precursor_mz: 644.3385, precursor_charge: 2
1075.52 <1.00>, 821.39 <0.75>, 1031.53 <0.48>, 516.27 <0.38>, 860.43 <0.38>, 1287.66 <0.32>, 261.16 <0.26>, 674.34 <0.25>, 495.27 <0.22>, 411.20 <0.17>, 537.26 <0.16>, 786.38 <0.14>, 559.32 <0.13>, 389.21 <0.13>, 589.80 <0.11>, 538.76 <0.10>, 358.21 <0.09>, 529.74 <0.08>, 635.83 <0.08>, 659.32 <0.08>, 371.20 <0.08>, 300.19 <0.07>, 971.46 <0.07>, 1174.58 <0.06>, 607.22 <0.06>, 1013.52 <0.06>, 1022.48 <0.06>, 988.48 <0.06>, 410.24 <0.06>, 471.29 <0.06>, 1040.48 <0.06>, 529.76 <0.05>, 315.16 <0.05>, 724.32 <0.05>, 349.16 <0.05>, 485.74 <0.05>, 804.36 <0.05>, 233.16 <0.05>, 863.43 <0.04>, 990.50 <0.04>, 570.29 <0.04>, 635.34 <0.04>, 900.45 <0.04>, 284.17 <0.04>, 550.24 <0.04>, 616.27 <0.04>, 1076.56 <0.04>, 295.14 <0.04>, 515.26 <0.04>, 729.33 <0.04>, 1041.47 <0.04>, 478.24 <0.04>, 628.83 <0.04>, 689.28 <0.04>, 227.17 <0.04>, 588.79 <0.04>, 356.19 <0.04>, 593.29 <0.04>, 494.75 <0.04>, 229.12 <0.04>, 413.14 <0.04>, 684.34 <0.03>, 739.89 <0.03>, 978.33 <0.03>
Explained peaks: 1075.52 is y9, 860.43 is y7, 1287.66 is precursor, 261.16 is y2, 674.34 is y6, 786.38 is b7, 559.32 is y5, 389.21 is y3, 529.74 is y9-NH3 2+, 635.83 is precursor-NH3 2+, 371.20 is y3-H2O, 300.19 is b3, 971.46 is y8-NH3, 1174.58 is y10, 988.48 is y8, 410.24 is b4-H2O, 315.16 is int. VSQ, 485.74 is y8-H2O 2+, 635.34 is precursor-H2O 2+, 356.19 is int. LQN, 494.75 is y8 2+
Putative peptide: IVSQWDGLQNK (confident, 99%)
Modified residues: none
Formula: C57H90N16O18
Precursor mass error: +0.4 ppm
Intensity explained: 46%
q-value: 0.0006
Observed mass: 1286.662 Da
Specificity: one end was not made by the enzyme

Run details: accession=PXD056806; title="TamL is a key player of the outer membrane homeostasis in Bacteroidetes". The sample originates from Flavobacterium johnsoniae. Digestion protease: trypsin. Analysis was carried out on timsTOF Pro.